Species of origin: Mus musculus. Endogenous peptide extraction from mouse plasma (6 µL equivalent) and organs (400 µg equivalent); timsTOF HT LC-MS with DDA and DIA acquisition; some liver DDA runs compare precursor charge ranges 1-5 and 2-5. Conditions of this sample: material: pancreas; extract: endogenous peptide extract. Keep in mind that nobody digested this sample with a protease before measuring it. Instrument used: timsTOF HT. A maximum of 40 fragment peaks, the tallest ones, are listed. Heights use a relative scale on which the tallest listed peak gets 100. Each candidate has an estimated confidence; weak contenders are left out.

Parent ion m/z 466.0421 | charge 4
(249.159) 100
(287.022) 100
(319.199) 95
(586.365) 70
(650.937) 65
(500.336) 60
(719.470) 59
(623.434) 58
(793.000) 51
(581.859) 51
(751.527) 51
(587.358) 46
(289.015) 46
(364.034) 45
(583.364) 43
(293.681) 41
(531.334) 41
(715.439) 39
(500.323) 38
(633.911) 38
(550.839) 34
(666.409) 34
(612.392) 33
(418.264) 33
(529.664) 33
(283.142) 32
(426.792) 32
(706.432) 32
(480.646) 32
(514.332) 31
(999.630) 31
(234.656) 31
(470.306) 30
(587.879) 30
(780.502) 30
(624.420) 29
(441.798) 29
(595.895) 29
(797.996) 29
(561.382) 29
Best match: LYFKLRPKKTPAVKAT
Certainty: 90%
Calculated mass: 1860.1349 Da | Error: +2.3 ppm | Bond coverage: 7 of 15 | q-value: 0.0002 | Organism: Mus musculus | Observed mass: 1860.139 Da
Annotated peaks: a2 249.159 | y3 319.199 | y6 586.365 | y13(2+) 719.470 | y14(2+) 793.000 | y15(3+) 583.364 | y6(2+) 293.681 | y4 418.264 | b9(2+) 587.879